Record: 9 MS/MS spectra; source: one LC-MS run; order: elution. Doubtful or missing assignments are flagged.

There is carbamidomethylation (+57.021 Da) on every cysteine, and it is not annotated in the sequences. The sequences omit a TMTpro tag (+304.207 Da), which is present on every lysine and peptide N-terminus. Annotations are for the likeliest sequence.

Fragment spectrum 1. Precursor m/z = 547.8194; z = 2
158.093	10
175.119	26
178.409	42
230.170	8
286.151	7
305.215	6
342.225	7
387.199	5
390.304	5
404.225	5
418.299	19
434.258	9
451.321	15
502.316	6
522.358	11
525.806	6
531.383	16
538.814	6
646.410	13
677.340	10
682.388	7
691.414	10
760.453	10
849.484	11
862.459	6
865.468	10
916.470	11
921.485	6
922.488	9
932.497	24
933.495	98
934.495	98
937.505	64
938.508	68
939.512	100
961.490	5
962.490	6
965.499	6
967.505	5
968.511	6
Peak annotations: y1 175.119, b1 418.299, b2 531.383, b5 849.484, y1-17 158.093, b3 691.414, y6 677.340, y3-17 286.151, p-18^2 538.814, whole tag 305.215, y4-17 387.199, y4 404.225, a1 390.304
Peptide: LLCTGAR (confidence 98%)

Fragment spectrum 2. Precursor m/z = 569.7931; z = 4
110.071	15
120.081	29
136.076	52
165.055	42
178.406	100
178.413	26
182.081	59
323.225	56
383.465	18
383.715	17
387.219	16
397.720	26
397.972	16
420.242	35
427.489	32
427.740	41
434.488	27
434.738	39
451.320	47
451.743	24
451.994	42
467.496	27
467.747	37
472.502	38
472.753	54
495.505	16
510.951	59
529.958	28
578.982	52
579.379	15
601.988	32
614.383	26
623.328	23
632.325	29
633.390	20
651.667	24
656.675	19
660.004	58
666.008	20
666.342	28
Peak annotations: none made
Peptide: not identified

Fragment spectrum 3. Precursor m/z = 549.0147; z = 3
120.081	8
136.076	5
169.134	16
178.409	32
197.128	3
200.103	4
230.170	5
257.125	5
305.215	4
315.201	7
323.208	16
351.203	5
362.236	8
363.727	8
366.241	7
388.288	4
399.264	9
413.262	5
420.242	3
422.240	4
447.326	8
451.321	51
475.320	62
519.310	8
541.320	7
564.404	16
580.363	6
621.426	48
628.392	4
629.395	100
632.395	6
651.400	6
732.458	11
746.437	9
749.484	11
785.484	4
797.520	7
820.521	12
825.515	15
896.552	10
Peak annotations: b4 629.395, b2 475.320, y1 451.321, y3 621.426, internal PV-28 169.134, y2 564.404, b6 825.515, y5 820.521, y4 749.484, y4-17 732.458, b7 896.552, a2 447.326, b1 362.236, a6 797.520, internal PGPV 351.203, internal AQG 257.125, internal AQ 200.103, whole tag 305.215, internal PGPVA 422.240, internal PV 197.128
Peptide: GLPGPVAQGLK (confidence 99%)

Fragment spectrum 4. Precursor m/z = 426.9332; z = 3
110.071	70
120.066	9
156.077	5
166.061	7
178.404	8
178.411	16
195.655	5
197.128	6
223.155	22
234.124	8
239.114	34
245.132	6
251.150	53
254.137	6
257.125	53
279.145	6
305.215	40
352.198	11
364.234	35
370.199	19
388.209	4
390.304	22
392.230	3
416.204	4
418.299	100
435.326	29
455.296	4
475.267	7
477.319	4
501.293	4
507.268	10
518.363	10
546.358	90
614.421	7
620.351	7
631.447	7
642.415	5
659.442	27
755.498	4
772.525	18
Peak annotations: b1 418.299, b2 546.358, H immonium 110.071, y2 257.125, internal LH 251.150, whole tag 305.215, internal ILH 364.234, y2-18 239.114, b3 659.442, internal LH-28 223.155, a1 390.304, b4 772.525, y3-18 352.198, y4 507.268, a2 518.363, y1 120.066, a3 631.447, y5 620.351, y4-18^2 245.132, y4^2 254.137, b3-17 642.415, b5^2 455.296, b4-17 755.498, internal ILHI 477.319, internal HIH 388.209, internal LHIH 501.293
Peptide: LQILHIHT (confidence 99%)

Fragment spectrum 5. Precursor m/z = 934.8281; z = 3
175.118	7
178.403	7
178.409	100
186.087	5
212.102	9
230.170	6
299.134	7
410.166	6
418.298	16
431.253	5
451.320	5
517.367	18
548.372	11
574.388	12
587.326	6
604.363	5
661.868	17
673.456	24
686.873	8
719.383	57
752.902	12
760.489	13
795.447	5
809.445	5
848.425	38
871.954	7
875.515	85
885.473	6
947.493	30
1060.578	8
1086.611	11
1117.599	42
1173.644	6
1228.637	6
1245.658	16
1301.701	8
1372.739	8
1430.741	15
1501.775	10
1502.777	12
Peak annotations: b6 875.515, y6 719.383, y10 1117.599, y7 848.425, y8 947.493, b4 673.456, b2 517.367, b1 418.298, y11 1245.658, y13 1430.741, b5 760.489, b3 574.388, y14+i 1502.777, b8 1086.611, y14 1501.775, internal PN 212.102, b10 1301.701, y9 1060.578, b11 1372.739, y1 175.118, internal PNS 299.134, y11-17 1228.637, b9 1173.644, internal GQ 186.087
Peptide: LVGVSDPNSQAGQQGLVEPTQFAR (confidence 99%)

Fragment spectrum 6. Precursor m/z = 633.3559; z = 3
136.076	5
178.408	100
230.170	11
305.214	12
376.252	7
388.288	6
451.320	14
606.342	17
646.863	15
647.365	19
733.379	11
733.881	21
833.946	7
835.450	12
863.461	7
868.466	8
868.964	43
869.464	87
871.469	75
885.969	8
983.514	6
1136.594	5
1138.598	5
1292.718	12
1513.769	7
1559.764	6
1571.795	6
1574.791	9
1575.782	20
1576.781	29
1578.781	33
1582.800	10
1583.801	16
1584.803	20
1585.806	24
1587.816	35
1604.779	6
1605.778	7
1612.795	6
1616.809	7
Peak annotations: y8^2+i 647.365, b3 606.342, y8^2 646.863, y1 451.320, whole tag 305.214, y8 1292.718, b1 376.252, y5 983.514, Y immonium 136.076
Peptide: ATEPVIAFYEK and a sodium ion in place of a proton (+21.982 Da), position not fixed by the fragments (confidence 35%)

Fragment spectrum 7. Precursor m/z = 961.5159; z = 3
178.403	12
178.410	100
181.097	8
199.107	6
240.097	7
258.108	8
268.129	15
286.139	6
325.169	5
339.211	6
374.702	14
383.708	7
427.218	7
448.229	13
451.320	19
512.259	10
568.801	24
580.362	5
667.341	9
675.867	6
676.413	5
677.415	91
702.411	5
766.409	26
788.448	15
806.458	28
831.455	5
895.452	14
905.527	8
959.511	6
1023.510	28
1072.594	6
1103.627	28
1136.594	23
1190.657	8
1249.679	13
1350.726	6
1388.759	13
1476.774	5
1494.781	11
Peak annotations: y3 677.415, b6 1023.510, y7 1103.627, y4 806.458, b4 766.409, b7 1136.594, y1 451.320, internal SPT-18 268.129, y4-18 788.448, b5 895.452, y10 1388.759, b8 1249.679, b11 1494.781, b3 667.341, internal PT-18 181.097, internal EQ 258.108, y5 905.527, y8 1190.657, internal PTVE 427.218, internal EQ-18 240.097, b7-64 1072.594, b9 1350.726, internal PT 199.107, b6-64 959.511, y3^2 339.211, internal SPT 286.139, b11-18 1476.774, b5-64 831.455, b4-64 702.411, y2 580.362
Peptide: NM[+15.9949]TVEQLLTGSPTSPTVEPEK (confidence 99%)

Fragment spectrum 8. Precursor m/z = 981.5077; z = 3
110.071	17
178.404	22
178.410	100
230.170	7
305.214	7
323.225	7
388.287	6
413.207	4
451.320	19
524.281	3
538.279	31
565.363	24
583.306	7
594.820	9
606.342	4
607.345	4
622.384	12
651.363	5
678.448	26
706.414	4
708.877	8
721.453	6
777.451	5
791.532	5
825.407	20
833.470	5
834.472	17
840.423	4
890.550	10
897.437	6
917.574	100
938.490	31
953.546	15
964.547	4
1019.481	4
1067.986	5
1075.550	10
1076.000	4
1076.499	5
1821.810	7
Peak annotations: b6^2 538.279, b5 938.490, y3 678.448, y2 565.363, b4 825.407, y1 451.320, H immonium 110.071, b6 1075.550, b7^2 594.820, b9^2 708.877, whole tag 305.214, b2 583.306, b12^2 897.437, b15^2 1076.499, y4 791.532, b8^2 651.363, b15-17^2 1067.986, b14^2 1019.481
Peptide: YDNQIHIIDFDDEN[+0.9840]NIINK (confidence 55%); or YDNQIHIIDFDDENN[+0.9840]IINK (confidence 35%)
Same sequence; the site is what is uncertain.

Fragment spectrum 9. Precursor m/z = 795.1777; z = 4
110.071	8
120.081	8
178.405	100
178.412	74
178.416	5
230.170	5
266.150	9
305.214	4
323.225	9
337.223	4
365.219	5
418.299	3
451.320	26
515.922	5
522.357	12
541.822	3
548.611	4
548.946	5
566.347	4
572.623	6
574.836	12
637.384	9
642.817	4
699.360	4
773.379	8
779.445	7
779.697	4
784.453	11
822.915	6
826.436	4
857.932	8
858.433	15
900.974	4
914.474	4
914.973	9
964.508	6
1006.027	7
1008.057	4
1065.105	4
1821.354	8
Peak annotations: y1 451.320, b13^2+i 858.433, y2 522.357, y8^2 574.836, y4 784.453, y3 637.384, internal PPA 266.150, b14^2+i 914.973, H immonium 110.071, F immonium 120.081, b13^2 857.932, internal PPAV 365.219, b12^3+i 548.946, b9^2 642.817, b14^2 914.474, b10^2 699.360, b12^3 548.611, whole tag 305.214
Peptide: GDLSGHFEHLM[+15.9949]VALVTPPAVFDAK via the M+2 peak (confidence 90%)

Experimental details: The biological material was derived from Homo sapiens. Sample conditions: strain: HCT116; material: cell lysate; extract: soluble fraction after 48-58 °C heat gradient; multiplexed treatments: water control, O-acetyl-ADP-ribose, ADP-ribose, nicotinamide, NAD, AMP (1 mM each). The protease here was trypsin. MS2 spectra: HCD, acquired on Orbitrap Fusion Lumos.